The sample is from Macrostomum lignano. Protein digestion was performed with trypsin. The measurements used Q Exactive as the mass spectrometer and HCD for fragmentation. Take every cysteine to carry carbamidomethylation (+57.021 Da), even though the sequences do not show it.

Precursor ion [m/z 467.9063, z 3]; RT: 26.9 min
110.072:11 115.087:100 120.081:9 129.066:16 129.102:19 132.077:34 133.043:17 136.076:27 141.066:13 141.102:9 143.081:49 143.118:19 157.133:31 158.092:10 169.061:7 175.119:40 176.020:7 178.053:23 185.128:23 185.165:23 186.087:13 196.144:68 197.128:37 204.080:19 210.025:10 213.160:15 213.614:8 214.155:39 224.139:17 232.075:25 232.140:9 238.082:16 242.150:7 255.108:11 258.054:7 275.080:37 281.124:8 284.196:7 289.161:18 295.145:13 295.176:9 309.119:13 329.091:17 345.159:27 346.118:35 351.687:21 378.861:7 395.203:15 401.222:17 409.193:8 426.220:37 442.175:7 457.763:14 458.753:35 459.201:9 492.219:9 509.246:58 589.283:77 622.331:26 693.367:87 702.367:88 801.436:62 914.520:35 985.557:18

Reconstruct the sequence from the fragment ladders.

The 3+ precursor ion, m/z 467.9063, has neutral mass 1400.697 Da.

y ions, from the C-terminus, starting at water plus a proton (19.018):
y1 175.119: +156.101 = R
y2 289.161: +114.042 = N
y3 426.220: +137.059 = H
y4 589.283: +163.063 = Y
y5 702.367: +113.084 = L/I
y6 801.436: +99.069 = V
y7 914.520: +113.084 = L/I
y8 985.557: +71.037 = A
What remains between the final y ion and the whole peptide (MH+)? 416.15 = a gap (residues unknown)

Result: [416.15]ALVLYHNR, incomplete where a mass is shown. I and L are not distinguished.

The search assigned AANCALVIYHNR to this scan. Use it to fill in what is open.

416.15: AANC(cam), 416.148 by calculation
The whole peptide comes to 1400.698 Da, against 1400.697 measured.

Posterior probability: 0.99
Explained peaks: immonium H at 110.072; a2 at 115.087; immonium C(cam) at 133.043; immonium Y at 136.076; b2 at 143.081; AL-CO internal at 157.133; y1-NH3 at 158.092; y1 at 175.119; AL internal at 185.128; LV-CO internal at 185.165; AN internal at 186.087; CA-CO internal at 204.080; LV internal at 213.160; y3^2+ at 213.614; CA internal at 232.075; NC internal at 275.080; ALV internal at 284.196; y2 at 289.161; y4^2+ at 295.145; CAL internal at 345.159; ANC internal at 346.118; y5^2+ at 351.687; y6^2+ at 401.222; y3-NH3 at 409.193; y3 at 426.220; y7^2+ at 457.763; NCAL internal at 459.201; y4 at 589.283; y5 at 702.367; y6 at 801.436; y7 at 914.520; y8 at 985.557